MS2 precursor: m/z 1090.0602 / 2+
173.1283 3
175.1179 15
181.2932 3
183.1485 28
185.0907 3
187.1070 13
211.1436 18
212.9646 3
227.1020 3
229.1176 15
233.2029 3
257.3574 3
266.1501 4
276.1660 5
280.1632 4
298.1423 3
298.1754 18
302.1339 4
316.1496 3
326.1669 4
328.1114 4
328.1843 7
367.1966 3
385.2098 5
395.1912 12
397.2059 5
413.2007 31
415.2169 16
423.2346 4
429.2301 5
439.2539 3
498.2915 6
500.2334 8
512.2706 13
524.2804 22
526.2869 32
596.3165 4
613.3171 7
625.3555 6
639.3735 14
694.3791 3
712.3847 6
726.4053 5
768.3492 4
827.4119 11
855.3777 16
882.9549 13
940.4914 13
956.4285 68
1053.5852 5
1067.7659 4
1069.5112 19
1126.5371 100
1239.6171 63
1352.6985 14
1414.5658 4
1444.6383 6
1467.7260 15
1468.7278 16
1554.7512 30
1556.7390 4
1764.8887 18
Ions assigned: 175.1179 [y1], 183.1485 [int PI-CO], 185.0907 [int SP], 187.1070 [int VS], 211.1436 [int PI], 229.1176 [b2], 276.1660 [y2], 280.1632 [int SPI-H2O], 298.1754 [int SPI], 302.1339 [int DVS], 316.1496 [int ISD], 328.1843 [b3], 385.2098 [int SPIS], 397.2059 [b4-H2O], 413.2007 [int PISD], 415.2169 [b4], 423.2346 [y3], 429.2301 [int ISDI], 512.2706 [b5], 524.2804 [y4], 526.2869 [int PISDI], 625.3555 [b6], 694.3791 [b7-H2O], 712.3847 [b7], 768.3492 [y6], 827.4119 [b8], 855.3777 [y7], 882.9549 [y16^2], 940.4914 [b9], 956.4285 [y8], 1053.5852 [b10], 1069.5112 [y9], 1126.5371 [y10], 1239.6171 [y11], 1352.6985 [y12], 1467.7260 [y13], 1468.7278 [y13 M+1], 1554.7512 [y14], 1764.8887 [y16]
Peptide call: LDVSPISDIIGITSEDTFTR
Confidence: secure
Could also be: -
Elemental formula: C95H155N23O35
Mass error: +0.1 ppm
Intensity explained: 86%
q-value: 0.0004

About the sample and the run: In terms of species, the sample is from Trichoplax sp. H2. Recorded for this sample: material: whole animals. Proteolytic enzyme: trypsin. The peptide ions were fragmented by HCD; the mass spectrometer was Q Exactive.